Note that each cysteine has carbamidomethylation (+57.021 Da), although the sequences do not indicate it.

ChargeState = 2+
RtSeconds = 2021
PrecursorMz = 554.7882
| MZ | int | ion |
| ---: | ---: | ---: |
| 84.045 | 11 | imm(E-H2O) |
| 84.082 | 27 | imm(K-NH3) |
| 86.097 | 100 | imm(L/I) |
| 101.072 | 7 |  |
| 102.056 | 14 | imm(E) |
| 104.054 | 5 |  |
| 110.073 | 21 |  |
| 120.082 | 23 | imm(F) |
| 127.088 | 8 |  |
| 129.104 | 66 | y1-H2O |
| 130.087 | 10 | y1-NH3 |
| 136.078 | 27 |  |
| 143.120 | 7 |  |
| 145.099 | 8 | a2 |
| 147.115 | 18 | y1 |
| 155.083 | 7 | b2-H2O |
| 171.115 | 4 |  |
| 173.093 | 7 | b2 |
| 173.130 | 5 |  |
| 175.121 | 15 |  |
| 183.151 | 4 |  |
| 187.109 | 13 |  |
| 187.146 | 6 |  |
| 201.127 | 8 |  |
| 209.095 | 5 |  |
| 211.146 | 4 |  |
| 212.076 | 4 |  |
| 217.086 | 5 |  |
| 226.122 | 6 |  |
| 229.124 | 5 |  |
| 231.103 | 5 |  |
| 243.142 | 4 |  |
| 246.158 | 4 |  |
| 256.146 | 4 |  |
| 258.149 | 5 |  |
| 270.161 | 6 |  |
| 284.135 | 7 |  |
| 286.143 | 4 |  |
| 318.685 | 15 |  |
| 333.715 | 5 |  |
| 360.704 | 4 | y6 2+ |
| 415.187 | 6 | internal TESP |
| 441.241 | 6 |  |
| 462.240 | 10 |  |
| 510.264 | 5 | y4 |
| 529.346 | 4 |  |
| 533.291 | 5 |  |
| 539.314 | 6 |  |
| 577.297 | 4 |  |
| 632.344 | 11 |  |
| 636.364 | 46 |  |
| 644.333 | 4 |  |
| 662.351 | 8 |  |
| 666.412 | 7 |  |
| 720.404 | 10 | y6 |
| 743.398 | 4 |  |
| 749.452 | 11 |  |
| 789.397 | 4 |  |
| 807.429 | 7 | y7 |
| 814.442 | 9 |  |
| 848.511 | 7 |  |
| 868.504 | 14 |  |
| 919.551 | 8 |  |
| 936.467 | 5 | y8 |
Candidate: ATESPLDFTK
Probability correct: 0.80
Other candidates: none in contention
Precursor neutral mass: 1107.562 Da

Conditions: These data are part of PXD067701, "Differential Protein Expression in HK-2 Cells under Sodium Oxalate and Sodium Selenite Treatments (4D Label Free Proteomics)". Sample organism: Homo sapiens. The sample: strain: HK-2; material: cells. Peptides were generated by digestion with trypsin. Note that the data were acquired on Q Exactive with HCD fragmentation.